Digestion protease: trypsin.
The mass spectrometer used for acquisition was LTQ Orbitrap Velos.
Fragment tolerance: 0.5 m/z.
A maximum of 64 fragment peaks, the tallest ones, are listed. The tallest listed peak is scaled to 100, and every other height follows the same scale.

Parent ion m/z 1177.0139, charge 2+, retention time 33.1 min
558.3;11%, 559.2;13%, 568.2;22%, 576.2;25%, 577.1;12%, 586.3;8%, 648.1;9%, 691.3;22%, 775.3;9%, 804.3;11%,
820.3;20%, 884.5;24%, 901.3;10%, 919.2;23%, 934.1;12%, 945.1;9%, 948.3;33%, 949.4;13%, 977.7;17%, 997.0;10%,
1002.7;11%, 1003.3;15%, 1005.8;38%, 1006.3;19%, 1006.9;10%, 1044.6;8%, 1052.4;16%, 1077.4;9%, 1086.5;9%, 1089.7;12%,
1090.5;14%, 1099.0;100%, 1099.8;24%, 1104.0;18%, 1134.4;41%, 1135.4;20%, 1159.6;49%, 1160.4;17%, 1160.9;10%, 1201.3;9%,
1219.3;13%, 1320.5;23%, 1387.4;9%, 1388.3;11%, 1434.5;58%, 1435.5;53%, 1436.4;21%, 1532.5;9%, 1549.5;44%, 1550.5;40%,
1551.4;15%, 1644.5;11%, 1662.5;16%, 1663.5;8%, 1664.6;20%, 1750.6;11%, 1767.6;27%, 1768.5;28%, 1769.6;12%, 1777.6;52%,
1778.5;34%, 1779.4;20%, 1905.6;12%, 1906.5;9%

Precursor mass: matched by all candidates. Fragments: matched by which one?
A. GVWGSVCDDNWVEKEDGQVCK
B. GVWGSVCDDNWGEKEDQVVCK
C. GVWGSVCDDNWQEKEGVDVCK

B (GVWGSVCDDNWGEKEDQVVCK).

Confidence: confident
Peak identities: y5-NH3 at 559.2, b6-H2O at 568.2, y5 at 576.2, y5 M+1 at 577.1, b6 at 586.3, y6 at 691.3, y13++ at 775.3, b8 at 804.3, y7 at 820.3, y15++ at 884.5, b9-H2O at 901.3, b9 at 919.2, y8 at 948.3, y8 M+1 at 949.4, y18-H2O++ at 997.0, y18++ at 1005.8, b19++ at 1052.4, y9 at 1077.4, y19++ at 1099.0, b20++ at 1104.0, y10 at 1134.4, y10 M+1 at 1135.4, b11-H2O at 1201.3, b11 at 1219.3, y11 at 1320.5, b13-H2O at 1387.4, b13-NH3 at 1388.3, y12 at 1434.5, y12 M+1 at 1435.5, y13 at 1549.5, y13 M+1 at 1550.5, b15-H2O at 1644.5, b15 at 1662.5, b15 M+1 at 1663.5, y14 at 1664.6, y15-NH3 at 1750.6, y15 at 1767.6, y15 M+1 at 1768.5, b16 at 1777.6, b16 M+1 at 1778.5, b17 at 1905.6, b17 M+1 at 1906.5